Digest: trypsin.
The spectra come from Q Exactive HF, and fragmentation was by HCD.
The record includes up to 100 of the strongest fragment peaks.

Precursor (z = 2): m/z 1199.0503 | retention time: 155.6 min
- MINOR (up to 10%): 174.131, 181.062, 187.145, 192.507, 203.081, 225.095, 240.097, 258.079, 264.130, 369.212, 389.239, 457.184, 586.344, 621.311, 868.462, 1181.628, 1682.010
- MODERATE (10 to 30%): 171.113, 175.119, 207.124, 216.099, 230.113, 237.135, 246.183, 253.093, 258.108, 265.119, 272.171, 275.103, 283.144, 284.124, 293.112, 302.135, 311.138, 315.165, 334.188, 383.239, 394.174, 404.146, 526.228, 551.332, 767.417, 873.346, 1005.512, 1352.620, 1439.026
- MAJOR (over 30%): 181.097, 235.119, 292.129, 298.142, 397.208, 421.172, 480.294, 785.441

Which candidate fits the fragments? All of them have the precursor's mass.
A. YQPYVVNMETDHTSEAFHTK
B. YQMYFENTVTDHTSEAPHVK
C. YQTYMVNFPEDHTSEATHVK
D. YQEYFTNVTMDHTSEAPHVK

D, that is, YQEYFTNVTMDHTSEAPHVK.

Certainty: 99%
Peak assignments:
* 246.183 = y2
* 264.130 = a2
* 275.103 = b2-NH3
* 292.129 = b2
* 298.142 = internal EAP
* 315.165 = internal TNV
* 334.188 = internal PHV
* 383.239 = y3
* 404.146 = b3-NH3
* 421.172 = b3
* 480.294 = y4
* 526.228 = internal YFTN
* 551.332 = y5
* 767.417 = y7
* 868.462 = y8
* 1005.512 = y9
* 1352.620 = y12